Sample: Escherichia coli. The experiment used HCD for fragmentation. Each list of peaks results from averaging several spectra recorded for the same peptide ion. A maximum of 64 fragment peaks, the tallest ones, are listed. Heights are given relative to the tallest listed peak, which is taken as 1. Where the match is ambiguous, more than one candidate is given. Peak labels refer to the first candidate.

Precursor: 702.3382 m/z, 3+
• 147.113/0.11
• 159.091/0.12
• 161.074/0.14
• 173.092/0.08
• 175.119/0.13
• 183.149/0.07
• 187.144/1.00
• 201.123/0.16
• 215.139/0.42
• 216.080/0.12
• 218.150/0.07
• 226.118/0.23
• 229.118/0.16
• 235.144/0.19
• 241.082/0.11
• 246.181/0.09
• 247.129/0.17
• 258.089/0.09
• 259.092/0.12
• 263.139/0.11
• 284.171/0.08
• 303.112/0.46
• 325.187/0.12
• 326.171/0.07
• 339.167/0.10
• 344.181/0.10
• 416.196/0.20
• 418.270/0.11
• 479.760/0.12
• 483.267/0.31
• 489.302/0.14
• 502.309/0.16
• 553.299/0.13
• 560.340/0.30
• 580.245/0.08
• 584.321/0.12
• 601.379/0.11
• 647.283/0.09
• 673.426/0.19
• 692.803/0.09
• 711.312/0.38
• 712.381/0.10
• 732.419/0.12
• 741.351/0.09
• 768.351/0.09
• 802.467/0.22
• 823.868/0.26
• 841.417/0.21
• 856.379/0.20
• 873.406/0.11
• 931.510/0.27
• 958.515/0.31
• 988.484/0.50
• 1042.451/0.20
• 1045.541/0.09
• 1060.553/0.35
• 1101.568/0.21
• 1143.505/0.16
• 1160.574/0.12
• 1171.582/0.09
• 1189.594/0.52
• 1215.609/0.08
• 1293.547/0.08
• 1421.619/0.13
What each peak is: y5 502.309; y6 +V 601.379; y7 +M 732.419; y9 +PE 958.515; y9 2+ 479.760; y10 +S 1045.541; y11 +N(deam) 1160.574; b2 +AT 173.092; b6-H2O 553.299; b10-H2O 1042.451
Likeliest peptide: ATIDGLENMN(deam)SPEMVAAKRG [strong, 85%] / ATIDGLEN(deam)MNSPEMVAAKRG [very weak, 5%]
PTMs: deamidation on N10
Monoisotopic mass: 2103.9929 Da
Explained intensity: 12%
Bond coverage: 7 of 19
Taxon: Escherichia coli
Order not shown by the fragments: A1-T2, I3-M9, P12-E13, A16-G20